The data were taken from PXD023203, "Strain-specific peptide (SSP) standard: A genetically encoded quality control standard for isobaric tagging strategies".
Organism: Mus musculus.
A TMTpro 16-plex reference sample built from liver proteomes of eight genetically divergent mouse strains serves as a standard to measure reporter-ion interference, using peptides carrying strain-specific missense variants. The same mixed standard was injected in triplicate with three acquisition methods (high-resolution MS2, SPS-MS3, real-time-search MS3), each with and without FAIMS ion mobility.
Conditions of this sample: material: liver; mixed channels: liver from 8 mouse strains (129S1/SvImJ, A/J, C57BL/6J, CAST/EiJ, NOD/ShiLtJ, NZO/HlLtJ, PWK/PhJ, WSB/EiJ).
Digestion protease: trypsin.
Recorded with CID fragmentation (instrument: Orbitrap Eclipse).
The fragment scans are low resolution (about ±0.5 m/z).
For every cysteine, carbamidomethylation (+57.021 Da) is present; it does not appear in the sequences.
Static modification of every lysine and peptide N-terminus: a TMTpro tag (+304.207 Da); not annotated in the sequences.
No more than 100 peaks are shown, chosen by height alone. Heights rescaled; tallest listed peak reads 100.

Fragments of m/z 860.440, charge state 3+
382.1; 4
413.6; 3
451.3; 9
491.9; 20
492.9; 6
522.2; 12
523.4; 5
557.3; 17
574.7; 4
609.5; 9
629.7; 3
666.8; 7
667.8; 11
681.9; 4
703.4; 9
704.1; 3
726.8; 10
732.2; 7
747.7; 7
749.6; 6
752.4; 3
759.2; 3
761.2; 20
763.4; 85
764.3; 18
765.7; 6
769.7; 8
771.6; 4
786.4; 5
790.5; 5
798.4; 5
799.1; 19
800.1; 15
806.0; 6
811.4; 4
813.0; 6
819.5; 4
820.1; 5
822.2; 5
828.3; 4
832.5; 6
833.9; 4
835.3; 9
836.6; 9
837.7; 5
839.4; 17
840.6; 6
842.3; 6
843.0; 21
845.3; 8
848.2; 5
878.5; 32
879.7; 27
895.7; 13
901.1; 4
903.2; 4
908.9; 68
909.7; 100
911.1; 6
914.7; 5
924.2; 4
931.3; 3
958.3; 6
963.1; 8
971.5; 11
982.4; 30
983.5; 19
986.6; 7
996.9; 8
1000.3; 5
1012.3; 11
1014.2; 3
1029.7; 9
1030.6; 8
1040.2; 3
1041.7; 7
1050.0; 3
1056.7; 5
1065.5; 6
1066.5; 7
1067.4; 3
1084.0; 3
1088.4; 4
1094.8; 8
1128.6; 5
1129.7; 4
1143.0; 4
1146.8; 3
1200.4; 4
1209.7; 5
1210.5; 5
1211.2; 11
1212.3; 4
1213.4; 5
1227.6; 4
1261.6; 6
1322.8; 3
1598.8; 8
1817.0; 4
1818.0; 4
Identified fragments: y1 451.3, b6++ 491.9, y2 522.2, b2 557.3, y3 609.5, b10++ 726.8, y5 763.4, y5 isotope 764.3, b5-H2O 836.6, b5-H2O isotope 837.7, y6 878.5, b13++ 908.9, b6 982.4, b6 isotope 983.5, y16++ 1012.3, b16++ 1029.7, y7 1041.7, y8 1128.6, y8 isotope 1129.7
Leading candidate: HDPSLQPWS(+27.99)ASYDPGSAK (prob. 0.60); alternatively HDPSLQPWSAS(+27.99)YDPGSAK (prob. 0.20)
The site of the modification is ambiguous.
Neutral mass: 2578.298 Da